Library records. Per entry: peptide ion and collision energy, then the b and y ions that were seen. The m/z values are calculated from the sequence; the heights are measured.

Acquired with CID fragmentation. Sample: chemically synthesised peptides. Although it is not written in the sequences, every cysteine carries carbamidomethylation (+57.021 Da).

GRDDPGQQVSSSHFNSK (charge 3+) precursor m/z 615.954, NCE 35
  214.1299[1] [b(2)]
  222.5955[1] [b(4)²⁺]
  234.1448[4] [y(2)]
  271.1219[1] [b(5)²⁺]
  299.6326[9] [b(6)²⁺]
  316.6612[5] [y(5)²⁺]
  329.1568[4] [b(3)]
  348.1878[7] [y(3)]
  360.1772[4] [y(6)²⁺]
  363.6619[34] [b(7)²⁺]
  403.6932[7] [y(7)²⁺]
  427.6912[60] [b(8)²⁺]
  444.1837[79] [b(4)]
  447.2092[23] [y(8)²⁺]
  477.2254[47] [b(9)²⁺]
  495.2562[18] [y(4)]
  496.7434[14] [y(9)²⁺]
  520.7414[12] [b(10)²⁺]
  541.2365[5] [b(5)]
  560.7727[10] [y(10)²⁺]
  564.2574[3] [b(11)²⁺]
  598.2579[41] [b(6)]
  607.7734[14] [b(12)²⁺]
  624.8020[1] [y(11)²⁺]
  632.3151[12] [y(5)]
  653.3127[3] [y(12)²⁺]
  676.3029[12] [b(13)²⁺]
  701.8391[100] [y(13)²⁺]
  719.3471[16] [y(6)]
  726.3165[28] [b(7)]
  749.8371[11] [b(14)²⁺]
  759.3526[4] [y(14)²⁺]
  806.3792[36] [y(7)]
  816.8661[2] [y(15)²⁺]
  850.3746[11] [b(16)²⁺]
  854.3751[31] [b(8)]
  893.4112[91] [y(8)]
  953.4435[11] [b(9)]
  992.4796[24] [y(9)]
  1040.4756[2] [b(10)]
  1120.5382[5] [y(10)]
  1127.5076[1] [b(11)]
  1214.5397[2] [b(12)]
  1248.5967[1] [y(11)]
  1305.6182[1] [y(12)]
  1351.5985[1] [b(13)]

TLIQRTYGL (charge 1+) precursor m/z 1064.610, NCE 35
  328.2231[7] [b(3)]
  352.1867[8] [y(3)]
  453.2344[3] [y(4)]
  456.2816[12] [b(4)]
  609.3355[27] [y(5)]
  612.3828[100] [b(5)]
  713.4304[43] [b(6)]
  737.3940[28] [y(6)]
  850.4781[14] [y(7)]
  876.4938[36] [b(7)]
  933.5153[89] [b(8)]
  963.5622[24] [y(8)]

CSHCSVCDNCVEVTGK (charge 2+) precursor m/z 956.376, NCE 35
  305.1819[9] [y(3)]
  385.1289[5] [b(3)]
  404.2504[9] [y(4)]
  503.6624[1] [b(8)²⁺]
  511.2346[1] [y(9)²⁺]
  533.2930[12] [y(5)]
  545.1595[7] [b(4)]
  591.2499[1] [y(10)²⁺]
  632.1915[9] [b(5)]
  632.3614[9] [y(6)]
  640.6992[1] [b(10)²⁺]
  640.7841[1] [y(11)²⁺]
  684.3001[1] [y(12)²⁺]
  690.2334[1] [b(11)²⁺]
  731.2599[16] [b(6)]
  754.7547[3] [b(12)²⁺]
  764.3154[4] [y(13)²⁺]
  792.3920[7] [y(7)]
  804.2889[2] [b(13)²⁺]
  832.8449[100] [y(14)²⁺]
  854.8127[5] [b(14)²⁺]
  876.3609[4] [y(15)²⁺]
  883.3235[2] [b(15)²⁺]
  891.2906[6] [b(7)]
  906.4349[39] [y(8)]
  1006.3176[24] [b(8)]
  1021.4619[14] [y(9)]
  1120.3605[5] [b(9)]
  1181.4926[47] [y(10)]
  1280.3911[20] [b(10)]
  1280.5609[20] [y(11)]
  1367.5930[32] [y(12)]
  1379.4596[14] [b(11)]
  1508.5021[13] [b(12)]
  1527.6237[21] [y(13)]
  1607.5706[22] [b(13)]
  1664.6825[1] [y(14)]
  1708.6182[5] [b(14)]
  1765.6396[1] [b(15)]

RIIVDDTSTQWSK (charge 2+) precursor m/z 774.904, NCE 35
  234.1448[7] [y(2)]
  270.1924[2] [b(2)]
  368.6848[1] [y(6)²⁺]
  383.2765[5] [b(3)]
  407.2269[5] [b(7)²⁺]
  419.2087[1] [y(7)²⁺]
  420.2242[30] [y(3)]
  482.3449[12] [b(4)]
  501.2667[3] [b(9)²⁺]
  534.2357[4] [y(9)²⁺]
  548.2827[6] [y(4)]
  565.2960[2] [b(10)²⁺]
  597.3719[89] [b(5)]
  640.3119[3] [y(11)²⁺]
  649.3304[17] [y(5)]
  658.3357[17] [b(11)²⁺]
  696.8539[3] [y(12)²⁺]
  701.8517[13] [b(12)²⁺]
  712.3988[100] [b(6)]
  736.3624[10] [y(6)]
  813.4465[13] [b(7)]
  837.4101[80] [y(7)]
  900.4785[15] [b(8)]
  952.4371[81] [y(8)]
  1001.5262[22] [b(9)]
  1067.4640[12] [y(9)]
  1129.5848[83] [b(10)]
  1166.5323[5] [y(10)]
  1279.6165[6] [y(11)]
  1315.6641[49] [b(11)]
  1392.7006[9] [y(12)]
  1402.6962[21] [b(12)]

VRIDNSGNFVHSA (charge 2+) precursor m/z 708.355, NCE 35
  256.1768[2] [b(2)]
  314.1459[16] [y(3)]
  337.6665[1] [y(6)²⁺]
  343.1850[1] [b(6)²⁺]
  366.1772[1] [y(7)²⁺]
  369.2609[1] [b(3)]
  371.6957[1] [b(7)²⁺]
  413.2143[3] [y(4)]
  484.2878[14] [b(4)]
  502.2514[8] [b(9)²⁺]
  524.2281[1] [y(10)²⁺]
  551.7856[3] [b(10)²⁺]
  560.2827[2] [y(5)]
  598.3307[9] [b(5)]
  620.3151[100] [b(11)²⁺]
  658.8207[4] [y(12)²⁺]
  663.8311[72] [b(12)²⁺]
  674.3256[2] [y(6)]
  685.3628[6] [b(6)]
  731.3471[2] [y(7)]
  742.3842[2] [b(7)]
  818.3792[2] [y(8)]
  856.4272[7] [b(8)]
  932.4221[11] [y(9)]
  1003.4955[18] [b(9)]
  1047.4490[1] [y(10)]
  1102.5640[89] [b(10)]
  1160.5331[3] [y(11)]
  1239.6229[1] [b(11)]

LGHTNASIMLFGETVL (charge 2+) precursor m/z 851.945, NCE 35
  308.1717[2] [b(3)]
  332.2180[3] [y(3)]
  409.2194[1] [b(4)]
  461.2606[1] [y(4)]
  463.2317[1] [b(9)²⁺]
  518.2820[3] [y(5)]
  519.7737[2] [b(10)²⁺]
  523.2623[4] [b(5)]
  593.3079[9] [b(11)²⁺]
  594.2994[15] [b(6)]
  665.3505[11] [y(6)]
  681.3315[4] [b(7)]
  686.3399[11] [b(13)²⁺]
  736.8638[48] [b(14)²⁺]
  766.8925[2] [y(14)²⁺]
  778.4345[84] [y(7)]
  786.3979[100] [b(15)²⁺]
  794.4155[14] [b(8)]
  795.4033[9] [y(15)²⁺]
  909.4750[3] [y(8)]
  925.4560[37] [b(9)]
  1022.5591[1] [y(9)]
  1038.5400[11] [b(10)]
  1109.5911[6] [y(10)]
  1185.6085[28] [b(11)]
  1242.6300[3] [b(12)]
  1294.6711[3] [y(12)]
  1371.6726[12] [b(13)]
  1395.7189[1] [y(13)]
  1472.7202[2] [b(14)]
  1589.7992[1] [y(15)]

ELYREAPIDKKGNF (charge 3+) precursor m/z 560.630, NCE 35
  166.0863[4] [y(1)]
  243.1339[3] [b(2)]
  280.1292[6] [y(2)]
  297.1739[20] [y(5)²⁺]
  337.1506[8] [y(3)]
  346.1741[2] [b(5)²⁺]
  354.6874[7] [y(6)²⁺]
  381.6927[11] [b(6)²⁺]
  406.1973[2] [b(3)]
  411.2294[2] [y(7)²⁺]
  430.2191[28] [b(7)²⁺]
  459.7558[100] [y(8)²⁺]
  465.2456[14] [y(4)]
  486.7611[28] [b(8)²⁺]
  495.2744[59] [y(9)²⁺]
  544.2745[23] [b(9)²⁺]
  593.3406[20] [y(5)]
  608.3220[2] [b(10)²⁺]
  637.8462[3] [y(11)²⁺]
  672.3695[5] [b(11)²⁺]
  691.3409[42] [b(5)]
  700.8802[6] [b(12)²⁺]
  708.3675[41] [y(6)]
  719.3779[53] [y(12)²⁺]
  757.9017[27] [b(13)²⁺]
  762.3781[39] [b(6)]
  821.4516[12] [y(7)]
  859.4308[2] [b(7)]
  918.5043[26] [y(8)]
  972.5149[4] [b(8)]
  1087.5419[7] [b(9)]
  1215.6368[2] [b(10)]

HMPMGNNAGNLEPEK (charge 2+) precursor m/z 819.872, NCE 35
  269.1067[24] [b(2)]
  276.1554[1] [y(2)]
  366.1594[1] [b(3)]
  373.2082[15] [y(3)]
  393.7032[1] [y(7)²⁺]
  427.1758[1] [b(8)²⁺]
  486.2433[1] [y(9)²⁺]
  497.1999[1] [b(4)]
  502.2508[2] [y(4)]
  543.2647[1] [y(10)²⁺]
  554.2214[1] [b(5)]
  569.2501[1] [b(11)²⁺]
  615.3348[1] [y(5)]
  637.2957[1] [y(12)²⁺]
  668.2643[1] [b(6)]
  682.2977[1] [b(13)²⁺]
  685.8221[33] [y(13)²⁺]
  729.3777[1] [y(6)]
  751.3423[28] [y(14)²⁺]
  782.3073[2] [b(7)]
  786.3992[3] [y(7)]
  853.3444[2] [b(8)]
  857.4363[3] [y(8)]
  910.3658[1] [b(9)]
  971.4792[2] [y(9)]
  1024.4087[2] [b(10)]
  1085.5222[1] [y(10)]
  1137.4928[4] [b(11)]
  1142.5437[4] [y(11)]
  1266.5354[21] [b(12)]
  1273.5841[1] [y(12)]
  1363.5881[1] [b(13)]
  1370.6368[100] [y(13)]
  1492.6307[1] [b(14)]
  1501.6774[2] [y(14)]

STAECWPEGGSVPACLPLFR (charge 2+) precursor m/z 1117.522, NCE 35
  322.1874[1] [y(2)]
  389.1667[1] [b(4)]
  435.2714[1] [y(3)]
  532.3242[20] [y(4)]
  549.1973[2] [b(5)]
  580.3182[1] [y(10)²⁺]
  637.3397[1] [y(12)²⁺]
  645.4083[8] [y(5)]
  735.2767[8] [b(6)]
  750.3874[3] [y(14)²⁺]
  805.4389[5] [y(6)]
  832.3294[1] [b(7)]
  843.4271[9] [y(15)²⁺]
  876.4760[3] [y(7)]
  923.4424[4] [y(16)²⁺]
  961.3720[3] [b(8)]
  973.5288[100] [y(8)]
  1018.3935[3] [b(9)]
  1023.4822[4] [y(18)²⁺]
  1072.5972[8] [y(9)]
  1075.4149[8] [b(10)]
  1159.6293[4] [y(10)]
  1162.4470[2] [b(11)]
  1216.6506[5] [y(11)]
  1261.5154[23] [b(12)]
  1273.6721[7] [y(12)]
  1358.5681[1] [b(13)]
  1402.7147[2] [y(13)]
  1429.6052[1] [b(14)]
  1499.7675[31] [y(14)]
  1589.6359[3] [b(15)]
  1685.8468[8] [y(15)]
  1702.7200[5] [b(16)]
  1799.7727[1] [b(17)]
  1845.8774[1] [y(16)]
  1912.8568[1] [b(18)]
  1974.9200[1] [y(17)]

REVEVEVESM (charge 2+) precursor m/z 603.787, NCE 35
  237.0903[48] [y(2)]
  286.1510[2] [b(2)]
  307.1689[1] [b(5)²⁺]
  366.1329[24] [y(3)]
  371.6901[2] [b(6)²⁺]
  385.2194[4] [b(3)]
  421.2243[16] [b(7)²⁺]
  465.2014[19] [y(4)]
  485.7456[40] [b(8)²⁺]
  514.2620[14] [b(4)]
  529.2617[97] [b(9)²⁺]
  613.3304[44] [b(5)]
  693.3124[8] [y(6)]
  742.3730[45] [b(6)]
  822.3550[5] [y(7)]
  841.4414[89] [b(7)]
  921.4234[1] [y(8)]
  970.4840[100] [b(8)]
  1057.5160[30] [b(9)]

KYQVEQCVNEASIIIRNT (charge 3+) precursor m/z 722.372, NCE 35
  210.6157[1] [b(3)²⁺]
  234.1084[2] [y(2)]
  252.1505[1] [y(4)²⁺]
  260.1499[1] [b(4)²⁺]
  292.1656[1] [b(2)]
  308.6925[1] [y(5)²⁺]
  365.2345[1] [y(6)²⁺]
  388.7005[1] [b(6)²⁺]
  390.2096[16] [y(3)]
  408.7505[1] [y(7)²⁺]
  420.2242[2] [b(3)]
  444.2691[1] [y(8)²⁺]
  468.7158[2] [b(7)²⁺]
  503.2936[29] [y(4)]
  508.7904[1] [y(9)²⁺]
  518.2501[2] [b(8)²⁺]
  519.2925[7] [b(4)]
  565.8118[1] [y(10)²⁺]
  575.2715[5] [b(9)²⁺]
  615.3461[2] [y(11)²⁺]
  616.3777[40] [y(5)]
  639.7928[22] [b(10)²⁺]
  648.3351[8] [b(5)]
  675.3113[13] [b(11)²⁺]
  695.3614[3] [y(12)²⁺]
  718.8274[1] [b(12)²⁺]
  729.4617[9] [y(6)]
  759.3907[3] [y(13)²⁺]
  775.3694[27] [b(13)²⁺]
  776.3937[11] [b(6)]
  816.4938[16] [y(7)]
  823.9120[9] [y(14)²⁺]
  831.9114[52] [b(14)²⁺]
  873.4462[2] [y(15)²⁺]
  887.5309[6] [y(8)]
  888.4535[37] [b(15)²⁺]
  936.4244[3] [b(7)]
  937.4755[2] [y(16)²⁺]
  966.5040[100] [b(16)²⁺]
  1016.5735[2] [y(9)]
  1019.0071[1] [y(17)²⁺]
  1023.5255[19] [b(17)²⁺]
  1035.4928[6] [b(8)]
  1130.6165[2] [y(10)]
  1149.5358[2] [b(9)]
  1229.6848[1] [y(11)]
  1278.5784[2] [b(10)]
  1349.6155[1] [b(11)]
  1389.7155[1] [y(12)]
  1436.6475[1] [b(12)]
  1517.7740[1] [y(13)]
  1549.7316[1] [b(13)]
  1646.8167[1] [y(14)]
  1662.8156[1] [b(14)]
  1775.8997[1] [b(15)]